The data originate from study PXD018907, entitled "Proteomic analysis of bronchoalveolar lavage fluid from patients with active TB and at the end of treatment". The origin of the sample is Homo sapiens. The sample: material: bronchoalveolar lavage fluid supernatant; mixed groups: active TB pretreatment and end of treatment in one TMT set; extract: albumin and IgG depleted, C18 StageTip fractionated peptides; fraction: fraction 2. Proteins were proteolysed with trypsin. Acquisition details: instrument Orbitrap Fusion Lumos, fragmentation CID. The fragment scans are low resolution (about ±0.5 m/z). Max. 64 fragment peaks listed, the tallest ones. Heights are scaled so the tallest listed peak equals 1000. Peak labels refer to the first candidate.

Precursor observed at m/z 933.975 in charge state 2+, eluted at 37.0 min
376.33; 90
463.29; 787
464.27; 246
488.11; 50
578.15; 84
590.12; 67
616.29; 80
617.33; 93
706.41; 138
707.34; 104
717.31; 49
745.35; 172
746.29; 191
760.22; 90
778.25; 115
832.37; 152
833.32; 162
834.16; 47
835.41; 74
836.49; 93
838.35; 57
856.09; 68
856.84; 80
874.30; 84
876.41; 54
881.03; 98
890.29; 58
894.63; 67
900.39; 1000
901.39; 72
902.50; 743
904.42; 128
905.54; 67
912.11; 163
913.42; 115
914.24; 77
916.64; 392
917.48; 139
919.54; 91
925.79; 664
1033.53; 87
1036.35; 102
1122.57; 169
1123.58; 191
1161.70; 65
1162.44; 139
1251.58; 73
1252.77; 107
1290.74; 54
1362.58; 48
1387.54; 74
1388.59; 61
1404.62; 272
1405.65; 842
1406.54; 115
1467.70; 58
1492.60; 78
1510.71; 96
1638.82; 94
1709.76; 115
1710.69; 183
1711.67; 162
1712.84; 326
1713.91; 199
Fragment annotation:
376.33 y1 +K[TMT6plex]
463.29 y2 +S
706.41 y4 +QD
835.41 y5 +E
1122.57 y8 +SVT
1251.58 y9 +E
488.11 b3 +[TMT6plex]-GNS
616.29 b4 +Q
745.35 b5 +E
832.37 b6 +S
1161.70 b9 +VTE
1404.62 b11 +QD
919.54 y6-NH3
617.33 y9-H2O++
1362.58 y10-NH3
913.42 b7-H2O
1387.54 b11-NH3
717.31 a5
925.79 p-NH3++
464.27 y2 13C
914.24 b7-H2O 13C
1388.59 b11-NH3 13C
Best match: [TMT6plex]-GNSQESVTEQDSK[TMT6plex]
Probability correct: 0.99
Alternative assignments: n/a
Mods: a TMT 6/10/11-plex tag on the N-terminus and a TMT 6/10/11-plex tag on K13
Chemical formula: C70[13C]8H129N19[15N]2O31
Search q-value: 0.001
Neutral mass: 1865.935 Da
Specificity: one end was not made by the enzyme